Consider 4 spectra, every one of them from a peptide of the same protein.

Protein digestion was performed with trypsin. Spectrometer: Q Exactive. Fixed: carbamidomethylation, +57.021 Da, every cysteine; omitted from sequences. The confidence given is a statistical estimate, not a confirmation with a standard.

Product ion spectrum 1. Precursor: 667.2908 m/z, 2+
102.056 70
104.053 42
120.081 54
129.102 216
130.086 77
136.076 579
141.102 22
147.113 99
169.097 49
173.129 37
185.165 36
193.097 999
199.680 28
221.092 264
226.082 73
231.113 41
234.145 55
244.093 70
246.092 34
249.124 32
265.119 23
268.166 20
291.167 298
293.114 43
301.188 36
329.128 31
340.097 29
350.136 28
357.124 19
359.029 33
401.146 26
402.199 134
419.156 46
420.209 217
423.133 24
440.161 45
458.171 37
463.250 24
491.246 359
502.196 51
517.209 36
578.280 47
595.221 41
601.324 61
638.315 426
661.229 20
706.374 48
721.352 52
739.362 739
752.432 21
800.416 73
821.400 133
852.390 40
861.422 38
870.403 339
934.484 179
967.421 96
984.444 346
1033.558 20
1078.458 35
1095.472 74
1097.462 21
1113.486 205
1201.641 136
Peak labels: 147.113: y1, 234.145: y2, 291.167: y3, 420.209: y4, 491.246: y5, 638.315: y6, 739.362: y7, 870.403: y8, 984.444: y9, 1113.486: y10, 221.092: b2, 350.136: b3, 595.221: b5, 129.102: y1-H2O, 130.086: y1-NH3, 402.199: y4-H2O, 721.352: y7-H2O, 852.390: y8-H2O, 967.421: y9-NH3, 1095.472: y10-H2O, 193.097: a2, 226.082: int EN-H2O, 231.113: int TF-H2O, 244.093: int EN, 246.092: int NM, 249.124: int TF, 265.119: int YE-CO, 293.114: int YE, 102.056: Imm-E, 104.053: Imm-M, 120.081: Imm-F, 136.076: Imm-Y
Match: GYENMTFAEGSK
Certainty: 99%
Close rivals: n/a

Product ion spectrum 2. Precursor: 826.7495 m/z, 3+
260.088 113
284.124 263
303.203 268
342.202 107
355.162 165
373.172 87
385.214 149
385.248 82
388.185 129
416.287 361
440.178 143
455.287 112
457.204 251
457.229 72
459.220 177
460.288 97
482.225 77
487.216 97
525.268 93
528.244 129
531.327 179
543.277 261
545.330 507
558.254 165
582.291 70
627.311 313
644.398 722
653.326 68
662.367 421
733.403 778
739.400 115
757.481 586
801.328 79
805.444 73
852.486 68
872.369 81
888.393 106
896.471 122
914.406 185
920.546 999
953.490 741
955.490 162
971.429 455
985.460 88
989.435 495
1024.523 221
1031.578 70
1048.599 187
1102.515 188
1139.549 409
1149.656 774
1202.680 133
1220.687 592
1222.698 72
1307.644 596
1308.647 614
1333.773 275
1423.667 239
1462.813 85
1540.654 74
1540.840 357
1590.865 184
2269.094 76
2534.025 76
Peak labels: 460.288: y4, 531.327: y5, 662.367: y6, 733.403: y7, 896.471: y8, 953.490: y9, 1024.523: y10, 1139.549: y11, 1307.644: y13, 260.088: b3, 373.172: b4, 543.277: b6, 355.162: b4-H2O, 525.268: b6-H2O, 739.400: b8-H2O, 852.486: b9-H2O, 284.124: int DPA, 1308.647: y13 isotope
Match: DGSLVAITLWDPADAGYAMATLAR
Certainty: 99%
Close rivals: n/a

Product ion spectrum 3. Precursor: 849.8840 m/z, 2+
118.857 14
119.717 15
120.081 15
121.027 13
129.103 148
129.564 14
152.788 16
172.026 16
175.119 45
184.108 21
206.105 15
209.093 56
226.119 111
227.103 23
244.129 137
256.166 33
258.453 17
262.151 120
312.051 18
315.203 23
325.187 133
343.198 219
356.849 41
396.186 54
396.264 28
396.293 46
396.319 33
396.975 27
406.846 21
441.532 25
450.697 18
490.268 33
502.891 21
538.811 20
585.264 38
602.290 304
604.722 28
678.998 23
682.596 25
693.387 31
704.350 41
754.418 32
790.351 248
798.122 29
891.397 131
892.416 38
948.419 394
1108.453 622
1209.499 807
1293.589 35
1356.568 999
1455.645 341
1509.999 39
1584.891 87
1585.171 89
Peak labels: 175.119: y1, 262.151: y2, 602.290: y5, 790.351: y7, 891.397: y8, 948.419: y9, 1108.453: y10, 1209.499: y11, 1356.568: y12, 1455.645: y13, 244.129: b2, 343.198: b3, 490.268: b4, 585.264: y5-NH3, 226.119: b2-H2O, 227.103: b2-NH3, 325.187: b3-H2O, 315.203: a3, 120.081: Imm-F
Match: DKVFTCGTGMPNESR
Certainty: 99%
Close rivals: n/a

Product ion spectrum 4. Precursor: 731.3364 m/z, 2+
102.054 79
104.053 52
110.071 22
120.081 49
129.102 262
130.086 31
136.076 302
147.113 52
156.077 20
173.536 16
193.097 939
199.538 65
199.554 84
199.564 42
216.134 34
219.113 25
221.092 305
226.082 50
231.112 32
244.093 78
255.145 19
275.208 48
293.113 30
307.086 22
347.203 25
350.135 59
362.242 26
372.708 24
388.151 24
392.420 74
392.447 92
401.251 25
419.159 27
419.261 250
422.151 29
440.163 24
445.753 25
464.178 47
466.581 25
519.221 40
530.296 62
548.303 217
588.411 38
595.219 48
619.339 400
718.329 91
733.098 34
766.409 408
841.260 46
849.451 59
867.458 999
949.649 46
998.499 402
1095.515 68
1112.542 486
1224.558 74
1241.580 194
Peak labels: 147.113: y1, 275.208: y2, 362.242: y3, 419.261: y4, 548.303: y5, 619.339: y6, 766.409: y7, 867.458: y8, 998.499: y9, 1112.542: y10, 1241.580: y11, 221.092: b2, 350.135: b3, 464.178: b4, 595.219: b5, 129.102: y1-H2O, 130.086: y1-NH3, 401.251: y4-H2O, 530.296: y5-H2O, 849.451: y8-H2O, 1095.515: y10-NH3, 1224.558: y11-NH3, 193.097: a2, 216.134: int SK, 219.113: int FA, 226.082: int EN-H2O, 244.093: int EN, 293.113: int YE, 102.054: Imm-E, 104.053: Imm-M, 120.081: Imm-F, 136.076: Imm-Y
Match: GYENMTFAEGSKK
Certainty: 99%
Close rivals: n/a

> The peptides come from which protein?
Periplasmic binding protein domain-containing protein (TPHV1_210032, A0A0B7GT29, Treponema phagedenis).

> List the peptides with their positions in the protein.
DKVFTCGTGMPNESR (252-266), DGSLVAITLWDPADAGYAMATLAR (271-294), GYENMTFAEGSK (312-323), GYENMTFAEGSKK (312-324).

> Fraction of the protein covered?
52 of the 344 residues, or 15%.